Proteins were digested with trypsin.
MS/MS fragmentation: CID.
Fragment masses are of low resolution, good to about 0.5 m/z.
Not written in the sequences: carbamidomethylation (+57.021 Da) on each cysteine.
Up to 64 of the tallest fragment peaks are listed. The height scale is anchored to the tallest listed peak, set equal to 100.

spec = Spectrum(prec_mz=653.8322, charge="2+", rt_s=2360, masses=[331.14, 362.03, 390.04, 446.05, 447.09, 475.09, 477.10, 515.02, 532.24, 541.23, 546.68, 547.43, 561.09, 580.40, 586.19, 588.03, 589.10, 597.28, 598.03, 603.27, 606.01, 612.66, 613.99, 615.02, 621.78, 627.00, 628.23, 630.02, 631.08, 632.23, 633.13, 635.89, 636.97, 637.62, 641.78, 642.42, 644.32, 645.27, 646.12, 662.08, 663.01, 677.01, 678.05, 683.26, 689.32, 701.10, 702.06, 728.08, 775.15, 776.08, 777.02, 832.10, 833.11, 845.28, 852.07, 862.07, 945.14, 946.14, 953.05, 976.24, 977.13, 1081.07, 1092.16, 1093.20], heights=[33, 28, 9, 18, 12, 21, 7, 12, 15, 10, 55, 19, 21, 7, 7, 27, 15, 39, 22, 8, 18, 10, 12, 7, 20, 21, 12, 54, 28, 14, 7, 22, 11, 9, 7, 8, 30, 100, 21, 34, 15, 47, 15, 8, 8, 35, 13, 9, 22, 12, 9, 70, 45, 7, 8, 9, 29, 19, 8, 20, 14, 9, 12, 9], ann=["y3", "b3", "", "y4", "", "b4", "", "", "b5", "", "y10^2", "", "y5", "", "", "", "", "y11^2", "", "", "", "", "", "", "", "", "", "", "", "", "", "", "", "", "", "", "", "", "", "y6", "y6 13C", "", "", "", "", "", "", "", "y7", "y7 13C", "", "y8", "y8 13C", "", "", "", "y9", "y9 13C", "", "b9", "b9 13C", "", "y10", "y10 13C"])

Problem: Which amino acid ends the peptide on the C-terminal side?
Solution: K = lysine.

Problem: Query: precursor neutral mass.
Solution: M = (m/z − 1.00728) × 2 = 1305.650 Da.

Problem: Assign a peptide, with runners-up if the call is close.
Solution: LTM(+15.99)LGLTDDPSK
Probability correct: 99%

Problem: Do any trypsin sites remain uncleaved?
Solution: Zero missed sites.

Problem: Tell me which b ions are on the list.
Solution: b3, b4, b5 and b9.